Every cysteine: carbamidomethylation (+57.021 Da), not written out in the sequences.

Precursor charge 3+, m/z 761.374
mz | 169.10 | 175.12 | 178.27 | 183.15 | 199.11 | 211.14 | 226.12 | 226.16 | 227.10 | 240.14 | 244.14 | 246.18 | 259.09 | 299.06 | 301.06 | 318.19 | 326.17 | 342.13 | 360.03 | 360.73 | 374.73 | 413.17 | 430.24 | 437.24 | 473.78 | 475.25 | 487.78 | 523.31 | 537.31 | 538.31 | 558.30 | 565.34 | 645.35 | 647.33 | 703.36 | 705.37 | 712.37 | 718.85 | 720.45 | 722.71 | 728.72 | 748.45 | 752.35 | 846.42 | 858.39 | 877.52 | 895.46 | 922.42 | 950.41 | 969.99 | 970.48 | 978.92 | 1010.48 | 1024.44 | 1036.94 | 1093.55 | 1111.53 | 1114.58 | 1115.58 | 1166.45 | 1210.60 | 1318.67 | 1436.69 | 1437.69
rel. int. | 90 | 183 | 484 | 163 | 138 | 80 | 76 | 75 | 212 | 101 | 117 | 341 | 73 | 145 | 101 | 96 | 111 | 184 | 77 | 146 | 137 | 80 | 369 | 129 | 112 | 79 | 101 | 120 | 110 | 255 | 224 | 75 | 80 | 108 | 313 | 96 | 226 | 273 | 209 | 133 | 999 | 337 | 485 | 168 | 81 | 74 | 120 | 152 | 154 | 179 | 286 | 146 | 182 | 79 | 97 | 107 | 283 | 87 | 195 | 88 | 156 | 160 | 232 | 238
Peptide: RSPS[+79.9663]KPLPEVTDEYKNDVK
Reliability: 65%
Next best: RS[+79.9663]PSKPLPEVTDEYKNDVK 35%
Precursor neutral mass: 2281.100 Da
Peaks accounted for (first sequence): 246.18: y2; 475.25: y4; 895.46: y7; 1010.48: y8; 1111.53: y9; 1210.60: y10; 1436.69: y12; 718.85: y12++; 244.14: b2; 846.42: b7; 538.31: b5-H3PO4; 318.19: b6-H3PO4++; 748.45: b7-H3PO4; 374.73: b7-H3PO4++; 487.78: b9-H3PO4++; 537.31: b10-H3PO4++; 645.35: b12-H3PO4++; 969.99: b17-H3PO4++; 728.72: precursor-H3PO4+++; 326.17: internal PEV; 437.24: internal PLPE; 970.48: b17-H3PO4++ M+1; 1437.69: y12 M+1

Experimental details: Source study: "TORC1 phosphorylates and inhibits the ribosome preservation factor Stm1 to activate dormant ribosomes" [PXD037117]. Species listed for the study: Saccharomyces cerevisiae and Homo sapiens. The sample: extract: phosphopeptides (Fe(III)-IMAC enrichment). Acquisition instrument: Orbitrap Fusion Lumos.